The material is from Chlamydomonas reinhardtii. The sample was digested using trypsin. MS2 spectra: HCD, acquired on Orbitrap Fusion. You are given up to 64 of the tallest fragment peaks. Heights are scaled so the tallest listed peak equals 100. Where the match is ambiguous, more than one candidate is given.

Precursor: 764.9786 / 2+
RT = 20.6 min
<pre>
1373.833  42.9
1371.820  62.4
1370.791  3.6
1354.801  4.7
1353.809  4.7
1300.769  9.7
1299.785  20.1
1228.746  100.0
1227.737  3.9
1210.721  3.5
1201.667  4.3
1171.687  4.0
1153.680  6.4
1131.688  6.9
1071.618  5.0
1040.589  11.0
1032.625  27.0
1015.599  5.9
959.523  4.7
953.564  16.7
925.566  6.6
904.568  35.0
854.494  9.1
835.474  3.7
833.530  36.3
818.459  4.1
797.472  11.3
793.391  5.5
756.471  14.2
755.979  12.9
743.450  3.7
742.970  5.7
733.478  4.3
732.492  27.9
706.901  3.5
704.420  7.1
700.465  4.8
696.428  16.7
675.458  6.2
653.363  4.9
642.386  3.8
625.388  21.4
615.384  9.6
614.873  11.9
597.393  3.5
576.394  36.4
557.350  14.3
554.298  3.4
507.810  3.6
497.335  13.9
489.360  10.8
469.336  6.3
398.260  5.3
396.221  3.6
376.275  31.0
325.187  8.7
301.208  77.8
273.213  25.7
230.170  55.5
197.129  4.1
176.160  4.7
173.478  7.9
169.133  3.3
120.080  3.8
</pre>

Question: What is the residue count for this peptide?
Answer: Residues: 11.

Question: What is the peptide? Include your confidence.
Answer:
- (tmt)-APVQATGVSLK(tmt), probability 0.99

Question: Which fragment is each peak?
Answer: 169.133 int. PV-CO, 197.129 int. PV, 230.170 tag ion, 273.213 a1, 301.208 b1, 325.187 int. PVQ, 376.275 y1, 396.221 int. PVQA, 398.260 b2, 469.336 a3, 489.360 y2, 507.810 y8-H2O(2+), 557.350 y9-H2O(2+), 576.394 y3, 597.393 a4, 614.873 y10(2+), 625.388 b4, 675.458 y4, 696.428 b5, 755.979 p-H2O(2+), 756.471 p-NH3(2+), 797.472 b6, 833.530 y6, 854.494 b7, 904.568 y7, 925.566 a8, 953.564 b8, 1015.599 y8-NH3, 1032.625 y8, 1040.589 b9, 1131.688 y9, 1153.680 b10, 1228.746 y10

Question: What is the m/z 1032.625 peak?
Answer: The signal at m/z 1032.625 is annotated y8: the last 8 residues (QATGVSLK), charge 1+.

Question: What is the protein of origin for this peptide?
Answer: Apple domain-containing protein (CHLRE_16g692200v5, A0A2K3CSI6), residues 130 to 140.

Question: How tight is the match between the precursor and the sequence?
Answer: Calculated m/z 764.9768 implies an error of +2.4 ppm.

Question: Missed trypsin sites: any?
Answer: No missed cleavages.